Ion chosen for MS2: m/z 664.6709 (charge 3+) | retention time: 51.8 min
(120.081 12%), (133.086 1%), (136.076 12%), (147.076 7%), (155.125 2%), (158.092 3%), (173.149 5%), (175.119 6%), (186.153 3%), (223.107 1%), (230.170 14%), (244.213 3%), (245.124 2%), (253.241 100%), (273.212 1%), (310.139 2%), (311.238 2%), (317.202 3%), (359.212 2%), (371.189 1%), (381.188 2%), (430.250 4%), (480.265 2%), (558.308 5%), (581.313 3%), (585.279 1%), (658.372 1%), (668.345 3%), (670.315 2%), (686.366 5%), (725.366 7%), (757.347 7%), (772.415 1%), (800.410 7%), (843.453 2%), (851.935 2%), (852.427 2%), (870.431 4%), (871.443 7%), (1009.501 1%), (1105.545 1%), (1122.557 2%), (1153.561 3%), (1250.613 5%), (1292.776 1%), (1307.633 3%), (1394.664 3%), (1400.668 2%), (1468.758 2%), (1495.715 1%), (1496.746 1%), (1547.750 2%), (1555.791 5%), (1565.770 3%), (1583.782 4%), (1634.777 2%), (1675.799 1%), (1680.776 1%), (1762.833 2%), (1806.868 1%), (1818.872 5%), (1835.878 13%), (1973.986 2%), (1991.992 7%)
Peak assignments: 120.081: immonium F, 136.076: immonium Y, 158.092: y1-NH3, 175.119: y1, 230.170: cleaved tag, 245.124: y2-NH3, 317.202: b1, 480.265: b2, 581.313: b3, 668.345: b4, 670.315: y6, 725.366: b5, 757.347: y7, 852.427: y8-H2O, 870.431: y8, 1009.501: y9-NH3, 1105.545: b9-NH3, 1153.561: y11-NH3, 1250.613: y12-NH3, 1307.633: y13-NH3, 1394.664: y14-NH3, 1468.758: a13, 1495.715: y15-NH3, 1496.746: b13, 1555.791: a14, 1565.770: b14-H2O, 1583.782: b14, 1675.799: y16, 1991.992: precursor
Peptide: [+229.1629]-SYTSGPGSRISSSSFSR
Conf.: firm, 99%
Elemental formula: C81[13C]4H135N24[15N]O30 | Precursor error: -0.1 ppm | Matched intensity: 38% | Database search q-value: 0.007 | Protein match: Keratin, type II cytoskeletal 8 (KRT8, P05787) | Taxon: Homo sapiens

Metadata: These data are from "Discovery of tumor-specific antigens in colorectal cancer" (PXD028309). Sampled organism(s): Homo sapiens. Sample details: material: colon tissue (tumor and matched normal adjacent tissue); clinical group: colorectal cancer patient; extract: MHC class I immunoprecipitation (W6/32); tmt channels: normal adjacent tissue (126) and tumor (127N). Digested with trypsin. Note that the instrument was Orbitrap Exploris 480.